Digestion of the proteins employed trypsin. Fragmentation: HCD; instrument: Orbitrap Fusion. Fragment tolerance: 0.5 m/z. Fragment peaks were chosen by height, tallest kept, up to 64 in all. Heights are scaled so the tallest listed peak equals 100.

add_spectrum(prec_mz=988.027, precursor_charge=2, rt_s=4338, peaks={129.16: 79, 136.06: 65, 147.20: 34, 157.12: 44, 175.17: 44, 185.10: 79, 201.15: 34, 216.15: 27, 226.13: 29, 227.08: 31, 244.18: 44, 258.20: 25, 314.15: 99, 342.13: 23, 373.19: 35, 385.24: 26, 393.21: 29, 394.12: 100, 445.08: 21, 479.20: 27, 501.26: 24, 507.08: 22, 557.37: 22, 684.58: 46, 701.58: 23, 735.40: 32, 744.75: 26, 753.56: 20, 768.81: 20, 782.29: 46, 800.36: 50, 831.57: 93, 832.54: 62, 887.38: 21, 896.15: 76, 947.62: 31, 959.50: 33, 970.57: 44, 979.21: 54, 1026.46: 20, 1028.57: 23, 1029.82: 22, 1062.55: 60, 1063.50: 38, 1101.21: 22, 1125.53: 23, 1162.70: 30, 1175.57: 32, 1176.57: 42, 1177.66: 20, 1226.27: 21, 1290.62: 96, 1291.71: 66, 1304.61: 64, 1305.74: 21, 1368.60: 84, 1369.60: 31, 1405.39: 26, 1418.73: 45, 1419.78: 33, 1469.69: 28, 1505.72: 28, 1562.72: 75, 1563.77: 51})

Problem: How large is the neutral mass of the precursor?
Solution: First m/z − 1.00728, then × 2: 1974.039 Da.

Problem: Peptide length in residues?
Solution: Peptide length = 18 residues.

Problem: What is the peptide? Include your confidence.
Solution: AIEVGSKDIDDVNIIAFR (99%)

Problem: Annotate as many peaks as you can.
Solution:
- b3, 314.15
- y11, 1290.62
- y15 2+, 831.57
- b2, 185.10
- y16 2+, 896.15
- y14, 1562.72
- y11 13C, 1291.71
- y9, 1062.55
- prec-H2O 2+, 979.21
- y14 13C, 1563.77
- b8, 800.36
- b8-H2O or y14 2+, 782.29
- y12, 1418.73
- y1, 175.17
- a2, 157.12
- y9 13C, 1063.50
- y12 13C, 1419.78
- b14 2+, 735.40
- y10, 1175.57
- y8, 947.62
- y3, 393.21
- y13, 1505.72
- b14, 1469.69
- a4, 385.24
- b10, 1028.57
- b11-H2O, 1125.53
- b6, 557.37
- y13 2+, 753.56

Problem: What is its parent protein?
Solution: Prealbumin-like fold domain-containing protein (XELAEV_18047512mg, A0A974H1M4), residues 1044 to 1061; it is shared, with other genes numbering 2.